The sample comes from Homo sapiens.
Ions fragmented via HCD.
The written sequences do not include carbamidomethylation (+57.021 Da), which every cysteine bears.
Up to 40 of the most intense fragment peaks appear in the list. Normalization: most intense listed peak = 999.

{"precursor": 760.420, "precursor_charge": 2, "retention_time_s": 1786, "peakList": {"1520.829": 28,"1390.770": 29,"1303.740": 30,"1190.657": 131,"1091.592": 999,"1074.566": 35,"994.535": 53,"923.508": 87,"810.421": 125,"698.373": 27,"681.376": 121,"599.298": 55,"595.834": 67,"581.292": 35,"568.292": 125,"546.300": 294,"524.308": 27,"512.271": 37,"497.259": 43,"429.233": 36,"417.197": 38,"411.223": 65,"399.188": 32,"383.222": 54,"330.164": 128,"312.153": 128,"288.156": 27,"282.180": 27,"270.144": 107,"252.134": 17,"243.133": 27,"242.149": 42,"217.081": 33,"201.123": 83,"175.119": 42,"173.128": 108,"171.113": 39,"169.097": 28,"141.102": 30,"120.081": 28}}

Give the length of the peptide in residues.
It has 14 residues.

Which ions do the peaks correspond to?
175.119 -> y(1) | 497.259 -> y(4) | 568.292 -> y(5) | 681.376 -> y(6) | 810.421 -> y(7) | 923.508 -> y(8) | 994.535 -> y(9) | 1091.592 -> y(10) | 546.300 -> y(10)²⁺ | 1190.657 -> y(11) | 595.834 -> y(11)²⁺ | 1303.740 -> y(12) | 1390.770 -> y(13) | 217.081 -> b(2) | 330.164 -> b(3) | 429.233 -> b(4) | 1074.566 -> y(10)-NH3 | 312.153 -> b(3)-H2O | 411.223 -> b(4)-H2O | 141.102 -> internal PA-CO | 169.097 -> internal PA | 173.128 -> internal SI-CO | 201.123 -> internal SI | 243.133 -> internal LE | 282.180 -> internal PAL | 524.308 -> internal PALEI

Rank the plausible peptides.
- Q[+0.9840]SIVPALEIANAHR | near certain

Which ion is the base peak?
The ion at m/z 1091.592 is y(10), corresponding to the last 10 residues (PALEIANAHR), charge 1+.

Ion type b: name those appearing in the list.
b2, b3 and b4.

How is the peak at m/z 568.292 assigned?
m/z 568.292 is assigned as y(5), that is, the last 5 residues (ANAHR), charge 1+.

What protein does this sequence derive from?
60 kDa heat shock protein, mitochondrial (HSPD1, P10809), residues 255 to 268.